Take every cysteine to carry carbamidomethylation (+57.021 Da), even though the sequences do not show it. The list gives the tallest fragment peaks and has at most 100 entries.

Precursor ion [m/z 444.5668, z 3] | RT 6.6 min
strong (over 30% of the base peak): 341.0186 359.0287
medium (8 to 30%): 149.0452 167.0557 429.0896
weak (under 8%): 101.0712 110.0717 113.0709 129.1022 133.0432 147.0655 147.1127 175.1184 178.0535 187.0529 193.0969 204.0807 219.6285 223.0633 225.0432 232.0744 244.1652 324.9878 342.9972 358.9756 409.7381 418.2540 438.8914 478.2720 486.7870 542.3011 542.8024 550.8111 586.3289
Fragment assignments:
  175.1184 y1 +R
  418.2540 y7(2+)
  486.7870 y8(2+) +H
  550.8111 y9(2+) +Q
  586.3289 y10(2+) +A
  232.0744 b2 +CA
  409.7381 y7-NH3(2+)
  478.2720 y8-NH3(2+)
  542.3011 y9-NH3(2+)
  133.0432 a1
  204.0807 a2
  438.8914 prec-NH3(3+)
  101.0712 imm Q
  110.0717 imm H
  542.8024 y9-NH3(2+)+i
Peptide: CAQHGRPPRPR
Certainty: highly likely
Elemental formula: C54H90N24O14S
Share of listed intensity explained: 13%
Bond coverage: 5 of 10
Protein: Ubiquitin-like modifier-activating enzyme 1 (UBA1, P22314)
Location: 340-350
Species: Homo sapiens
Precursor neutral mass: 1330.679 Da
Stretches of unproven order: G5-P10

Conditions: The sample was obtained from Homo sapiens. Recorded for this sample: material: medulla oblongata; clinical group: normal. Digestion protease: trypsin. Recorded with HCD fragmentation (instrument: Q Exactive HF).